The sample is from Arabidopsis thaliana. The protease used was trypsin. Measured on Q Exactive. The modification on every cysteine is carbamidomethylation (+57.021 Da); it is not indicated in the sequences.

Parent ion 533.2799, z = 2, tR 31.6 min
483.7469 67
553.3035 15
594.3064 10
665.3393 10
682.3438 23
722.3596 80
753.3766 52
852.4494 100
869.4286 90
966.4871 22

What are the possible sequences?
VPFGAQFGSR - 0.99

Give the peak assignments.
483.75 is y9^2, 594.31 is y5, 665.34 is y6, 722.36 is y7, 869.43 is y8, 966.49 is y9

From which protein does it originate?
DNA photolyase (At4g25290, F4JSJ6), residues 535 to 544 (shared; other genes: 3).

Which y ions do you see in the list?
y5, y6, y7, y8 and y9.

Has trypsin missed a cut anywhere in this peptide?
Count: 0.